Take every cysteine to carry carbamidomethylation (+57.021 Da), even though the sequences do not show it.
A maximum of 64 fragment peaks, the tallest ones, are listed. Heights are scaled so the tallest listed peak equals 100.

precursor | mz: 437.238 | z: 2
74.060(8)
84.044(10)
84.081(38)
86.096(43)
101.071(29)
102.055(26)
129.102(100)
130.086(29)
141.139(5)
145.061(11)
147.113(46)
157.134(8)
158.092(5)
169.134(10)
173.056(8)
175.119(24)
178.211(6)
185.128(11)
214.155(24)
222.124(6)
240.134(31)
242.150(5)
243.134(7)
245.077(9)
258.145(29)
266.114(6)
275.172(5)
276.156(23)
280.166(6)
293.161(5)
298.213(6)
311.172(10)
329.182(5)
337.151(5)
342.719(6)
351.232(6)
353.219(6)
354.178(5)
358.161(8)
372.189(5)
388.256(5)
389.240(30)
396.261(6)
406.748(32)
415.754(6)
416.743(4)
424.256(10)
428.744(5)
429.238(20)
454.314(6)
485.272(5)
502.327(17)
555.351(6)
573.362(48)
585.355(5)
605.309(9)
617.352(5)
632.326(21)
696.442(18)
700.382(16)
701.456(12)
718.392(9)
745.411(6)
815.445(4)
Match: (+42.01)-SGNAILEK
ID confidence: 99%
Modified residues: acetylation on the N-terminus
Molecular formula: C37H64N10O14
Explained intensity: 48%
Backbone bonds with an ion: 5 of 7
Observed mass: 872.461 Da
Peak labels: 129.102 (y1-H2O); 573.362 (y5); 147.113 (y1); 86.096 (imm. L/I); 84.081 (imm. K-NH3); 389.240 (y3); 258.145 (y2-H2O); 130.086 (y1-NH3); 102.055 (a1); 276.156 (y2); 502.327 (y4); 84.044 (imm. E-H2O); 298.213 (AIL internal); 555.351 (y5-H2O)

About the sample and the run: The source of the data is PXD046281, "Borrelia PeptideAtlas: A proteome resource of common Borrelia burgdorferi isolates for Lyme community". The material is from Borreliella burgdorferi. Sample details: run type: fraction series; strain: B31-5A4; extract: total proteome, high pH reversed-phase fractionation; fraction: fraction 6.